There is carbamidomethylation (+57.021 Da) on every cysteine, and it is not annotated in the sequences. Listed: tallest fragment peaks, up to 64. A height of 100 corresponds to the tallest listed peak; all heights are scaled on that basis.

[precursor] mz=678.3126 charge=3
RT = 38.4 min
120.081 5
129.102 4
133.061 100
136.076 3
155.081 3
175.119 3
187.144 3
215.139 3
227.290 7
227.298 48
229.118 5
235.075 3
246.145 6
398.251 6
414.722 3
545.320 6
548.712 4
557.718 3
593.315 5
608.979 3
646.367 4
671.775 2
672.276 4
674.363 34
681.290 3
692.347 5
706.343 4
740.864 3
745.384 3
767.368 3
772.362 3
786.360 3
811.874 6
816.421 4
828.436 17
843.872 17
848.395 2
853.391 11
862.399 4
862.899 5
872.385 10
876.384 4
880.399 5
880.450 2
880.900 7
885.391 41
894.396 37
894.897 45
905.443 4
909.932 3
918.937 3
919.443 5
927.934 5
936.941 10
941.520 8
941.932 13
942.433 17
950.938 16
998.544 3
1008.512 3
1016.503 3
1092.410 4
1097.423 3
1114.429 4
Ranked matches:
1. RQIFEPGLGM(ox)EHCDTLN (confident)
Molecular formula: C85H133N25O29S2
Calculated monoisotopic mass: 2031.9142 Da
Precursor mass error: +0.8 ppm
Matched intensity: 67%
Cleavages seen: 11 of 16
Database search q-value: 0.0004
Protein match: Calponin-1 (CNN1, P51911)
Specificity: one end was not made by the enzyme
Marked peaks: 133.061: y1, 246.145: y2, 1092.410: y9, 398.251: b3, 545.320: b4, 674.363: b5, 828.436: b7, 414.722: b7^2+, 941.520: b8, 998.544: b9, 706.343: b12^2+, 786.360: b13^2+, 843.872: b14^2+, 894.396: b15^2+, 950.938: b16^2+, 229.118: y2-NH3, 671.775: y12-NH3^2+, 885.391: b15-H2O^2+, 941.932: b16-H2O^2+, 942.433: b16-NH3^2+, 646.367: a5, 155.081: internal PG, 187.144: internal TL-CO, 215.139: internal TL, 120.081: immonium F, 672.276: y12-NH3^2+ M+1, 894.897: b15^2+ M+1

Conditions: The analysed material came from Homo sapiens. Digestion protease: trypsin. Acquisition: HCD on Orbitrap Exploris 480.